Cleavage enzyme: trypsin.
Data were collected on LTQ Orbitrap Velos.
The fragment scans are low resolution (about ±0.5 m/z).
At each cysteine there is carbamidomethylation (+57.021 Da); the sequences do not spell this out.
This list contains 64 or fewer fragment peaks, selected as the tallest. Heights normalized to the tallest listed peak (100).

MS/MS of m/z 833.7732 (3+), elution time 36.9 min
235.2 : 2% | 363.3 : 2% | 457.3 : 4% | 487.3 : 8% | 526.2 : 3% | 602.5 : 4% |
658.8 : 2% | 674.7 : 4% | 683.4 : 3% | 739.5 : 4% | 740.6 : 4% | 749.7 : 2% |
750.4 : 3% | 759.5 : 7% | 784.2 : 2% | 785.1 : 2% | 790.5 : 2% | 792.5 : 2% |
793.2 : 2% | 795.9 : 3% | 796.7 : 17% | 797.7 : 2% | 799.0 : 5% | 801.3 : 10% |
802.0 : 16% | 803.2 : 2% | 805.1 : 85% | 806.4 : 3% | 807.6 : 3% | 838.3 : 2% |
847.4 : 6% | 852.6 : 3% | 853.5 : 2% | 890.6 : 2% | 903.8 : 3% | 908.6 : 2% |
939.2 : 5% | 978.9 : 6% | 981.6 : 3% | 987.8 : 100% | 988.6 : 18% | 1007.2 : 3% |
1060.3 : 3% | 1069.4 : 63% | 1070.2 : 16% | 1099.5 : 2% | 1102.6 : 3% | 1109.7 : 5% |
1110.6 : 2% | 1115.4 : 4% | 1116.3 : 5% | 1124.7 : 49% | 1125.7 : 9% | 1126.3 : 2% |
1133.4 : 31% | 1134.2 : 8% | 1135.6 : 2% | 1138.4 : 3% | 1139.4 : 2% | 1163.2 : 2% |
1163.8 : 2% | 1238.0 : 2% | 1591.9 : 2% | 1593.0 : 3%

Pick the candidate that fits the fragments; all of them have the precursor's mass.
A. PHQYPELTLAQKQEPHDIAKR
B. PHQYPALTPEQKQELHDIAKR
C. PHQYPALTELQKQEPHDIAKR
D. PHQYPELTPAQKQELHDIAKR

B
The number of matched b and y ions is 13 for A, 26 for B, 19 for C and 20 for D.

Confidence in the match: 99%
Matched peaks:
987.8,y17++
1069.4,y18++
1133.4,y19++
796.7,y13++
487.3,y4
939.2,y16++
1109.7,y9
739.5,y6
602.5,y5
903.8,y15++
526.2,b4
981.6,y8
852.6,y7
1060.3,y18-H2O++
1007.2,b17++
683.4,y11++
235.2,b2
1110.6,y9 isotope
790.5,b7-NH3
363.3,b3
1163.2,b20++
890.6,b8-H2O
1591.9,y13
908.6,b8
853.5,y7 isotope